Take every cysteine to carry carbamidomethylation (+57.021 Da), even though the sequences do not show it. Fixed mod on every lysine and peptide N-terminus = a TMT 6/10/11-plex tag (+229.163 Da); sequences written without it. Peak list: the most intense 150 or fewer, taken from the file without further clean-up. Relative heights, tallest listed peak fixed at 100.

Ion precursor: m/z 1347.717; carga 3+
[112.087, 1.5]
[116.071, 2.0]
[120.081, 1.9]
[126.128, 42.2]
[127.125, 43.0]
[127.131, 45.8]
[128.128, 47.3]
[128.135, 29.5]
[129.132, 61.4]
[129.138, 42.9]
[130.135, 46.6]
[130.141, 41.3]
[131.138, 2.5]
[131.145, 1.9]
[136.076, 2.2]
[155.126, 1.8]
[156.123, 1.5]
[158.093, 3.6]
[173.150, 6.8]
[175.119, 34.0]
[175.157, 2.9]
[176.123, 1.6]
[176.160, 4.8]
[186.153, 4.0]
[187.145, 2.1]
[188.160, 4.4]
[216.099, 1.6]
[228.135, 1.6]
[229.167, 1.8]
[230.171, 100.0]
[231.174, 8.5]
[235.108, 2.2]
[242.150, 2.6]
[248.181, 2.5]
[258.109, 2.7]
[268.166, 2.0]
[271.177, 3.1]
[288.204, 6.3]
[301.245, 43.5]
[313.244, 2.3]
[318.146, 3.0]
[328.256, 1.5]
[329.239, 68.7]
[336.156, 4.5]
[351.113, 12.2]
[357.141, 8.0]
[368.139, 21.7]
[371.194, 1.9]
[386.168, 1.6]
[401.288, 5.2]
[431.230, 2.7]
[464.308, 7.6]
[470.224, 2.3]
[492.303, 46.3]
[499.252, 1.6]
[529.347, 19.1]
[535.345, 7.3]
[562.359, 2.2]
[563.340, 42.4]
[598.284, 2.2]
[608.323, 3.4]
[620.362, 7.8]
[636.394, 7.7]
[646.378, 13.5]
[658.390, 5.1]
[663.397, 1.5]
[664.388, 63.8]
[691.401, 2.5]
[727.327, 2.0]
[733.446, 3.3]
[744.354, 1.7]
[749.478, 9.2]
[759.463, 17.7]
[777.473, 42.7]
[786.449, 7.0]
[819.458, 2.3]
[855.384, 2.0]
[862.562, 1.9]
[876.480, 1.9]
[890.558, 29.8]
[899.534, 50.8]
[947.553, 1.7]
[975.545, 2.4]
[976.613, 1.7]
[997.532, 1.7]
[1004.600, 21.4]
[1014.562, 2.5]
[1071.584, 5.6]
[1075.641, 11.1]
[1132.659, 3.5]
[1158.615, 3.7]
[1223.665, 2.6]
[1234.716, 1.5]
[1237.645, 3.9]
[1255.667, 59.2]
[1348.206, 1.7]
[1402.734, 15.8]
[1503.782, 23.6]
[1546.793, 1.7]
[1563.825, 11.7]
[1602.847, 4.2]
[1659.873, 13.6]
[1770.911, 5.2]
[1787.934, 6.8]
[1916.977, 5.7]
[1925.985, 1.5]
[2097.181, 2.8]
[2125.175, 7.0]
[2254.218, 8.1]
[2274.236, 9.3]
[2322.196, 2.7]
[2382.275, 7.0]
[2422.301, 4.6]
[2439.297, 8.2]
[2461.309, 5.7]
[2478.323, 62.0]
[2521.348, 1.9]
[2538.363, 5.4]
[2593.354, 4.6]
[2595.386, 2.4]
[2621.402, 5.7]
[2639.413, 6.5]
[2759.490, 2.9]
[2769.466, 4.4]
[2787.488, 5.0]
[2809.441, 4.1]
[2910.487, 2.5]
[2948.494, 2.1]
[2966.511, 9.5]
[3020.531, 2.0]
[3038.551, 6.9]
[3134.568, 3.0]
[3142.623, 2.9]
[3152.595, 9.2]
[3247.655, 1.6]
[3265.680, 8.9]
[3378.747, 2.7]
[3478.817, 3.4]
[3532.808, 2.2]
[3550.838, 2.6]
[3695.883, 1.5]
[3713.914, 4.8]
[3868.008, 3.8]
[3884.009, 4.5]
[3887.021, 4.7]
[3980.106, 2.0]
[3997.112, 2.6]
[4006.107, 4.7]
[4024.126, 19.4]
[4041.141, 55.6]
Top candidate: VYATILNAGTNTDGFKEQGVTFPSGDIQEQLIR [0.99]
Modifications: only the fixed ones | Chemical formula: C174[13C]8H288N44[15N]2O57 | Explained intensity: 87% | Organism: Homo sapiens | Order taken from the database: T10-T12, G14-F15
Matched peaks: 175.119 is y1; 288.204 is y2; 401.288 is y3; 529.347 is y4; 658.390 is y5; 786.449 is y6; 899.534 is y7; 1014.562 is y8; 1071.584 is y9; 1158.615 is y10; 1255.667 is y11; 1402.734 is y12; 1503.782 is y13; 1602.847 is y14; 1659.873 is y15; 1787.934 is y16; 1916.977 is y17; 2274.236 is y18; 2478.323 is y20; 2593.354 is y21; 2966.511 is y25; 3478.817 is y30; 329.239 is b1; 492.303 is b2; 563.340 is b3; 664.388 is b4; 777.473 is b5; 890.558 is b6; 1004.600 is b7; 1075.641 is b8; 1132.659 is b9; 1563.825 is b13; 2125.175 is b16; 2254.218 is b17; 2382.275 is b18; 2439.297 is b19; 2538.363 is b20; 2639.413 is b21; 3142.623 is b26; 158.093 is y1-17; 271.177 is y2-17; 997.532 is y8-17; 1770.911 is y16-17; 2461.309 is y20-17; 2948.494 is y25-18; 3020.531 is y26-17; 3134.568 is y27-17; 3247.655 is y28-17; 3532.808 is y31-17; 3695.883 is y32-17; 646.378 is b4-18; 759.463 is b5-18; 1546.793 is b13-17; 2521.348 is b20-17; 2621.402 is b21-18; 2769.466 is b22-17; 301.245 is a1; 464.308 is a2; 535.345 is a3; 636.394 is a4; 749.478 is a5; 862.562 is a6; 2097.181 is a16; 4041.141 is p; 216.099 is int. TN; 228.135 is int. LN; 235.108 is int. YA; 242.150 is int. IQ; 258.109 is int. EQ; 318.146 is int. YAT-18; 336.156 is int. YAT; 357.141 is int. PSGD; 371.194 is int. IQE; 386.168 is int. QEQ; 470.224 is int. PSGDI; 499.252 is int. IQEQ; 562.359 is int. GFK; 598.284 is int. PSGDIQ; 691.401 is int. GFKE; 112.087 is Imm-R-17; 120.081 is Imm-F; 136.076 is Imm-Y; 230.171 is cleaved tag; 126.128 is reporter ion; 127.125 is reporter ion; 127.131 is reporter ion; 128.128 is reporter ion; 128.135 is reporter ion; 129.132 is reporter ion; 129.138 is reporter ion; 130.135 is reporter ion; 130.141 is reporter ion; 131.138 is reporter ion; 131.145 is reporter ion; 176.123 is y1 M+1; 231.174 is cleaved tag M+1

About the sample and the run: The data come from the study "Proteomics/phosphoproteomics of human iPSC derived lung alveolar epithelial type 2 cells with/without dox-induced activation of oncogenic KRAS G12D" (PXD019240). The biological material was derived from Homo sapiens. Sample conditions: strain: iPSC line with NKX2-1 GFP and SFTPC tdTomato reporters; material: iPSC-derived alveolar epithelial type 2 cells; genotype: doxycycline-inducible KRAS G12D in AAVS1; extract: whole proteome; tmt mix: doxycycline vs vehicle. Digest: trypsin. MS used: Q Exactive HF-X. Fragments with a clear isotope pattern were recalculated as singly charged ions.